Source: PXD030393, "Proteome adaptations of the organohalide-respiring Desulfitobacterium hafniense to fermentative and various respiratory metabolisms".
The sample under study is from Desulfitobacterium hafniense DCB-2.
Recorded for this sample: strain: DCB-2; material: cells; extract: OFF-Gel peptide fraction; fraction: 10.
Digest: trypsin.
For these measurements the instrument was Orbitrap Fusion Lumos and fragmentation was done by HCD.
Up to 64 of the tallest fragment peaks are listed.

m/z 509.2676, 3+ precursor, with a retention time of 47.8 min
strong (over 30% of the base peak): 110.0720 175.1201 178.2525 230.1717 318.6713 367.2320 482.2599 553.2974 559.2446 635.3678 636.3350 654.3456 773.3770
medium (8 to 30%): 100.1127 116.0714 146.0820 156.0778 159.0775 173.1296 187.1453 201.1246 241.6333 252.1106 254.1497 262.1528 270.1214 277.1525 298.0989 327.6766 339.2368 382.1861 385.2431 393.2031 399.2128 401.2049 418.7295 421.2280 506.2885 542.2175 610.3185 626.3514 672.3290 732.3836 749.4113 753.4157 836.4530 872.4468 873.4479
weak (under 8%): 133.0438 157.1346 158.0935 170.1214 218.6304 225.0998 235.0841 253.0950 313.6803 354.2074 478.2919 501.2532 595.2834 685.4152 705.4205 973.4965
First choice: [TMT6plex]-HN[Deamidated]ATVTIC[Carbamidomethyl]HSR
Conf.: 0.99
PTMs: a TMT 6/10/11-plex tag on the N-terminus, deamidation on N2 and carbamidomethylation on C8
Formula: C60[13C]4H105N20[15N]O20S
Calculated monoisotopic mass: 1524.7670 Da
Matched intensity: 70%
Bond coverage: 10 of 10
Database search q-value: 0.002
Source protein: Bifunctional protein FolD 2 (folD2, Q24UZ7)
Taxon: Desulfitobacterium hafniense
Measured neutral mass: 1524.781 Da
Fragment annotation: H immonium 110.0720 | C(cam) immonium 133.0438 | y(1)-NH3 158.0935 | int TV-CO 173.1296 | y(1) 175.1201 | int TV 201.1246 | int HS 225.0998 | whole tag 230.1717 | b(2)++ 241.6333 | y(2) 262.1528 | b(3)++ 277.1525 | int C[Carbamidomethyl]H 298.0989 | b(4)-H2O++ 318.6713 | b(4)++ 327.6766 | a(1) 339.2368 | b(1) 367.2320 | y(3)-NH3 382.1861 | y(3) 399.2128 | b(6)-H2O++ 418.7295 | b(2) 482.2599 | y(4)-NH3 542.2175 | b(3) 553.2974 | y(4) 559.2446 | a(4) 626.3514 | b(4)-H2O 636.3350 | b(4) 654.3456 | y(5) 672.3290 | b(5) 753.4157 | y(6) 773.3770 | b(6)-H2O 836.4530 | y(7) 872.4468 | y(7) 13C 873.4479 | y(8) 973.4965